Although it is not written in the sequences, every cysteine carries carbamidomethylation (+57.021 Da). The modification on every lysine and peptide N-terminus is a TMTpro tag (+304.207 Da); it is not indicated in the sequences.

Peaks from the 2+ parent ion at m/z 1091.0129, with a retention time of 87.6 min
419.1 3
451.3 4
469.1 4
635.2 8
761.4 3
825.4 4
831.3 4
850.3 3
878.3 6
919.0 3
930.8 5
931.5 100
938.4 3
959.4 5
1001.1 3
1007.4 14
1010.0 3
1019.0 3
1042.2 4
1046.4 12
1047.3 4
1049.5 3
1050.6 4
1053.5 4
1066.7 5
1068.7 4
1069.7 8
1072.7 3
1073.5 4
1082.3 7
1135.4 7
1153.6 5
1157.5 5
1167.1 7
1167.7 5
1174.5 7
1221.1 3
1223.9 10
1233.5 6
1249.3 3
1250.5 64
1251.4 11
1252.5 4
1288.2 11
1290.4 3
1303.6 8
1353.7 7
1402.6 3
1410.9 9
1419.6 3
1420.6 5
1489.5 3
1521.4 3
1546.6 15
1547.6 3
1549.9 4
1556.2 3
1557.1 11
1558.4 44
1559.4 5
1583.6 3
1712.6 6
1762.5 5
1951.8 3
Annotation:
y7: 931.5
b8: 1250.5
y12: 1546.6
b6: 1007.4
y8: 1046.4
b8 13C: 1251.4
b3: 635.2
y10: 1303.6
b7: 1135.4
y9: 1174.5
b12: 1712.6
b8-NH3: 1233.5
b5: 878.3
b10: 1420.6
y9-NH3: 1157.5
y3: 469.1
y8 13C: 1047.3
a5: 850.3
b9-NH3: 1290.4
b11: 1583.6
b10-H2O: 1402.6
y5: 761.4
y12 13C: 1547.6
b1: 419.1
Top candidate: NSEGWEQN(deam)GLYEFFR - 0.99
Mods: deamidation on N8
Theoretical neutral mass: 2180.0135 Da
Error: -1.1 ppm
Matched intensity: 57%
Bond coverage: 9 of 14
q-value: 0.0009
From protein: Calcium homeostasis endoplasmic reticulum protein (CHERP, Q8IWX8)
Residues: 704-718
Species: Homo sapiens
Residues whose order the peaks leave open: S2-E3, G4-W5, G9-L10, F13-R15

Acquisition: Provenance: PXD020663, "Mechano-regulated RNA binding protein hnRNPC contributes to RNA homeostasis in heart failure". The sample originates from Homo sapiens. The digestion used trypsin. Recorded with CID fragmentation (instrument: Orbitrap Fusion Lumos). The fragment scans are low resolution (about ±0.5 m/z).